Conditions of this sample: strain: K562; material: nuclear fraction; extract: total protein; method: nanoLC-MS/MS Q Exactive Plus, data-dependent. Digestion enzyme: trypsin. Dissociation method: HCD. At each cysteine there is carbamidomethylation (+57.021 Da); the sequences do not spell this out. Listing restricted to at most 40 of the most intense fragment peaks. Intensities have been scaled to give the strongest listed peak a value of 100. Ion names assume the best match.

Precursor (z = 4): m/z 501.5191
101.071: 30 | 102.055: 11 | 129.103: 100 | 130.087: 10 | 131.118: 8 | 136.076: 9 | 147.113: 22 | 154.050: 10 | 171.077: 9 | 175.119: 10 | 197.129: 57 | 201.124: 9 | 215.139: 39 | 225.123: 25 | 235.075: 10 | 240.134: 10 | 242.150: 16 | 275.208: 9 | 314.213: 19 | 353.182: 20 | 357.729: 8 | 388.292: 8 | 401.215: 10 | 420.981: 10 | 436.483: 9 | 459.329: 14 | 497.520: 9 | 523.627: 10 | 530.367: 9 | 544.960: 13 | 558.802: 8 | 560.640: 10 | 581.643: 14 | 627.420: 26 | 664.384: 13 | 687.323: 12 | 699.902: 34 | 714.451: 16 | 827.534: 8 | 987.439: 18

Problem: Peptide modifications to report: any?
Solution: Yes. What should be reported: oxidation on M5.

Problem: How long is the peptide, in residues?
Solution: A total of 18 residues.

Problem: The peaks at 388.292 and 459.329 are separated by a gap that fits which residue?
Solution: The residue mass of alanine (A) is 71.037, which matches the gap of 71.037.

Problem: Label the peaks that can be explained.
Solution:
- 147.11: y1
- 275.21: y2
- 388.29: y3
- 459.33: y4
- 530.37: y5
- 627.42: y6
- 314.21: y6^2+
- 714.45: y7
- 357.73: y7^2+
- 827.53: y8
- 664.38: y12^2+
- 699.90: y13^2+
- 544.96: y15^3+
- 129.10: y1-H2O
- 130.09: y1-NH3
- 225.12: b2-H2O
- 353.18: b3-H2O
- 102.06: a1
- 215.14: a2
- 201.12: internal IS
- 235.08: internal SM(+15.99)
- 240.13: internal PAA
- 242.15: internal LQ
- 101.07: immonium Q

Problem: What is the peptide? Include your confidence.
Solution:
1. ELQSM(+15.99)ADQEKISPAALKK, probability 0.99

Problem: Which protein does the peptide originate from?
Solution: Pyrroline-5-carboxylate reductase 2 (PYCR2, Q96C36), residues 267 to 284.

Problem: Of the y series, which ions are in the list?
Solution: y1, y2, y3, y4, y5, y6, y7, y8, y12, y13 and y15.